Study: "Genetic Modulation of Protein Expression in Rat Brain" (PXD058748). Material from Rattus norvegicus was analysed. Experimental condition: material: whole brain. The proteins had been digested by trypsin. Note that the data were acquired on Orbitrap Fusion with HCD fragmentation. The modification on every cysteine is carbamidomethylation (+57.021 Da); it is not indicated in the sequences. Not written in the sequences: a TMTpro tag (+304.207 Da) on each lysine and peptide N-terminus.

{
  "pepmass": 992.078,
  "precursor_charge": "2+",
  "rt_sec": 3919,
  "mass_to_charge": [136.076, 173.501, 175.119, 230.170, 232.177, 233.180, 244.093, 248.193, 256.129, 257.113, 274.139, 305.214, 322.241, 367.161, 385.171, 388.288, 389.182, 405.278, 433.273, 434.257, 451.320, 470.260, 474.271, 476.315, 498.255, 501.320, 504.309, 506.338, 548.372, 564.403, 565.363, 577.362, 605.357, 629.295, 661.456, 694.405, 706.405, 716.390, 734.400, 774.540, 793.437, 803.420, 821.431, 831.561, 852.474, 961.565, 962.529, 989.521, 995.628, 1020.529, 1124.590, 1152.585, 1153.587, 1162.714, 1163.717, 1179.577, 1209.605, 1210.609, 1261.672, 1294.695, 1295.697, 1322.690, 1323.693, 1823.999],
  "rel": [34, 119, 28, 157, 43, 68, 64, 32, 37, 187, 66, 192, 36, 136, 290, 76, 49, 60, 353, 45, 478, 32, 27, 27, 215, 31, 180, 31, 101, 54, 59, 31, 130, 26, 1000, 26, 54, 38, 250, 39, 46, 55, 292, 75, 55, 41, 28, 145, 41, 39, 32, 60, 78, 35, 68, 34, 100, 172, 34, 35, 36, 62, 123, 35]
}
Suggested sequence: QATESPAYGIPLK (99%)
Modified residues: only the fixed ones
Elemental formula: C78[13C]14H149N17[15N]4O26
Theoretical neutral mass: 1982.1334 Da
Bonds covered: 11 of 12
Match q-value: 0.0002
Order not shown by the fragments: P6-A7
Fragment matches:
y1: 451.320
y2: 564.403
y3: 661.456
y4: 774.540
y5: 831.561
y8: 1162.714
b1: 433.273
b2: 504.309
b3: 605.357
b4: 734.400
b5: 821.431
b7: 989.521
b8: 1152.585
b9: 1209.605
b10: 1322.690
b4-H2O: 716.390
b5-H2O: 803.420
a1: 405.278
a2: 476.315
a3: 577.362
a4: 706.405
a5: 793.437
a8: 1124.590
a10: 1294.695
int SPA: 256.129
int ESPA: 385.171
int PAYG: 389.182
immonium Y: 136.076
tag ion: 305.214
b8+i: 1153.587
a10+i: 1295.697